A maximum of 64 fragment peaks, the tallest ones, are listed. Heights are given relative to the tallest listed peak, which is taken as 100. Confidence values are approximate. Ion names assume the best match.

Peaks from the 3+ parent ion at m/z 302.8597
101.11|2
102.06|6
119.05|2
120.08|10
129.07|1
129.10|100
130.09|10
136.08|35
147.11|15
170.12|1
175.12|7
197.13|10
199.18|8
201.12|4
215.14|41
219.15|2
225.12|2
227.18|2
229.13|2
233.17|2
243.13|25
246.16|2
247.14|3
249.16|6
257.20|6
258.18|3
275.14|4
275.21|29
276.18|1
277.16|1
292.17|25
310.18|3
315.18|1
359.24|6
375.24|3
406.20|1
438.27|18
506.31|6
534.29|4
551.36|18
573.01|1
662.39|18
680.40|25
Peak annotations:
147.11 → y1
275.21 → y2
438.27 → y3
551.36 → y4
276.18 → y4(2+)
680.40 → y5
227.18 → b2
129.10 → y1-H2O
130.09 → y1-NH3
257.20 → y2-H2O
258.18 → y2-NH3
662.39 → y5-H2O
199.18 → a2
406.20 → internal ELY
534.29 → internal ELYK
101.11 → imm(K)
102.06 → imm(E)
136.08 → imm(Y)
Proposed peptide: IIELYKK
How sure: secure
Could also be: nothing close
Matched intensity: 64% | Measured neutral mass: 905.557 Da

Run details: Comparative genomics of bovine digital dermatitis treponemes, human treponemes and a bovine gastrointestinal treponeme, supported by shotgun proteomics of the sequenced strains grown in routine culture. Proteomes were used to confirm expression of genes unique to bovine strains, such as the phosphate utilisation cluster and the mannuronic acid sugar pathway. Protease for the digest: trypsin. The instrument was Q Exactive.